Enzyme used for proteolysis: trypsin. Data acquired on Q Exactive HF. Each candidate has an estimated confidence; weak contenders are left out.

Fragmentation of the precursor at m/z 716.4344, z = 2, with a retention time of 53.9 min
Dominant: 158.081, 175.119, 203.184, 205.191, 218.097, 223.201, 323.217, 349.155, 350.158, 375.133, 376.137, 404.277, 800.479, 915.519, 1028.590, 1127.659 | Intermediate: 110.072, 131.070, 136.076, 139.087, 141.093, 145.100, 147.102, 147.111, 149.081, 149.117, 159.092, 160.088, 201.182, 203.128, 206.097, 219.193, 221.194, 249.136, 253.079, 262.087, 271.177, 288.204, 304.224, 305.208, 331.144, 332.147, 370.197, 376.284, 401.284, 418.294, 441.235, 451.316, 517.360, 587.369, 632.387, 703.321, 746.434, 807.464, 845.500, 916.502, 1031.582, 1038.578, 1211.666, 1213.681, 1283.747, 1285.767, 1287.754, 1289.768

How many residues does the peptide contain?
Residues: 9.

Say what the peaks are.
175.119: y1 +R, 288.204: y2 +I, 401.284: y3 +L, 587.369: y4 +W, 800.479: y6 +NV, 915.519: y7 +D, 1028.590: y8 +I, 404.277: b1 +[iTRAQ8plex]-V, 517.360: b2 +I, 632.387: b3 +D, 746.434: b4 +N, 845.500: b5 +V, 1031.582: b6 +W, 271.177: y2-17, 1127.659: b7-17, 376.284: a1, 159.092: immonium W

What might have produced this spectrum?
{"[iTRAQ8plex]-VIDNVWLIR": 0.99}

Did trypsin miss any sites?
No.